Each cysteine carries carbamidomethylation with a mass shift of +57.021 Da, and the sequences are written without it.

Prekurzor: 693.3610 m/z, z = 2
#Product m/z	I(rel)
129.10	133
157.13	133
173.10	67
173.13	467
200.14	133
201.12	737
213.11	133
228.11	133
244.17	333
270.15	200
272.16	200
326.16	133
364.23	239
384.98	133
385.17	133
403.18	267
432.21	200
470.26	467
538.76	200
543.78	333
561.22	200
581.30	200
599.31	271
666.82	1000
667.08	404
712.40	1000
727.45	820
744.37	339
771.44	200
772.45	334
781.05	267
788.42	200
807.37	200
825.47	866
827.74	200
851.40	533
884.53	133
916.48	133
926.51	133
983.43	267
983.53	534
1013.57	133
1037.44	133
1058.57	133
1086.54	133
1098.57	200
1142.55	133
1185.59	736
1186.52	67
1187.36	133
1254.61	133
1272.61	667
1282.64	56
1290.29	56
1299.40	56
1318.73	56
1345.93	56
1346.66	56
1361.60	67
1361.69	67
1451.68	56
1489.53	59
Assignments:
  244.17 y2 +PK
  470.26 y4 +PE
  599.31 y5 +E
  712.40 y6 +I
  825.47 y7 +L
  926.51 y8 +T
  983.53 y9 +G
  1098.57 y10 +D
  1185.59 y11 +S
  1272.61 y12 +S
  201.12 b2 +IS
  403.18 b4 +SD
  1142.55 b11
  581.30 y5-H2O
  1254.61 y12-H2O
  270.15 b3-H2O
  385.17 b4-H2O
  173.13 a2
What it could be:
1) ISSDGTLIEPEPK: 0.99
Modified residues: none | Mass error: -0.8 ppm | Intensity explained: 46% | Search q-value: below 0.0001

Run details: The sample: organism: Schwanniomyces etchellsii; strain: CECT 11406; material: yeast cells. Proteins were proteolysed with trypsin. The measurements were made on TripleTOF 6600+.